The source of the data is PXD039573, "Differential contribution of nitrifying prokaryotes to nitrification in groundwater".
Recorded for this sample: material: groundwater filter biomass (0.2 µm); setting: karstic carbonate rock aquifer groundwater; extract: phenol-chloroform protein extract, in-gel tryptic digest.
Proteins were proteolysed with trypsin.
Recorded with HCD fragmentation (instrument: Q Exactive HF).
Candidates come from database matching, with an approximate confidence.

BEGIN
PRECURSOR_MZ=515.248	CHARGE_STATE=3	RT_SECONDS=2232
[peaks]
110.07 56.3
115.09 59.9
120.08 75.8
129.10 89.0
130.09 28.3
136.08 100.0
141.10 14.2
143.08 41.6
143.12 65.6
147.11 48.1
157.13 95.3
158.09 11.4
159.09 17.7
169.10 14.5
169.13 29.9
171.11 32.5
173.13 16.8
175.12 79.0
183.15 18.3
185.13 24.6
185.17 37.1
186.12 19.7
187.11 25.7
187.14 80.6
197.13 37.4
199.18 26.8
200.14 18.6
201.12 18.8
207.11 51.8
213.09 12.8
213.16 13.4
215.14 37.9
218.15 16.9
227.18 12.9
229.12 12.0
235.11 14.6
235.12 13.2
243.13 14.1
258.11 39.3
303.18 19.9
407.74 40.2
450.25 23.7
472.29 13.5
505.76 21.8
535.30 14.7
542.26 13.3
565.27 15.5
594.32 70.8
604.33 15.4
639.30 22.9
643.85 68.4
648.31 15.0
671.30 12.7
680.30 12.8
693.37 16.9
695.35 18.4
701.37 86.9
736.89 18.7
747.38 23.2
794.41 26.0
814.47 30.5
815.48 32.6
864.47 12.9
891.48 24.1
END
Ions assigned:
- 175.12: y_1 +R
- 303.18: y_3 +AG
- 450.25: y_4 +F
- 565.27: y_5 +D
- 693.37: y_6 +K
- 542.26: y_9 2+ +FNE
- 680.30: y_11 2+ +EM(+15.99)
- 185.13: b_2 +AI
- 158.09: y_1-NH3
- 648.31: y_11-CH4SO 2+
- 671.30: y_11-H2O 2+
- 157.13: a_2
- 120.08: imm(F)
Call: AIEM(+15.99)FNEKDFAGR
Confidence: secure, 99%
Modified residues: oxidation on M4; Chemical formula: C67H102N18O22S; Bond coverage: 7 of 12